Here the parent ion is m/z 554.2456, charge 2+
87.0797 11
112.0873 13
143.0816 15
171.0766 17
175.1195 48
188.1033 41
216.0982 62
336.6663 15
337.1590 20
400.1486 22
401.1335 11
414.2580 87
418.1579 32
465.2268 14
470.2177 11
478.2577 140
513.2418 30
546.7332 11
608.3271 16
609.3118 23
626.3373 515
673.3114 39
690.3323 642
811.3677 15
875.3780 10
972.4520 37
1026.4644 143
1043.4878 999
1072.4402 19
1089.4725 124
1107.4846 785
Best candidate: NTSDPDM[Oxidation]RR [secure, 98%]
Mods: oxidation on M7; Molecular formula: C41H70N16O18S; Mass error: -0.7 ppm; Explained intensity: 63%; Bond coverage: 4 of 8; Protein's organism: Homo sapiens; Measured neutral mass: 1106.477 Da; Order taken from the database: N1-T2, S3-D4, P5-D6, M7-R8
Fragment assignments:
ion	m/z
y1	175.1195
y3	478.2577
y5	690.3323
b2	216.0982
b4	418.1579
y3-CH4SO	414.2580
y5-CH4SO	626.3373
y5-NH3	673.3114
y5-H2O++	336.6663
y5-NH3++	337.1590
y7-NH3	875.3780
b4-H2O	400.1486
b4-NH3	401.1335
a2	188.1033
prec	1107.4846
immonium R-NH3	112.0873

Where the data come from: The sample was taken from Homo sapiens. Recorded for this sample: extract: MHC class I immunoprecipitated peptides. No enzymatic digestion preceded the measurement of these peptides. The spectra were recorded on orbitrap.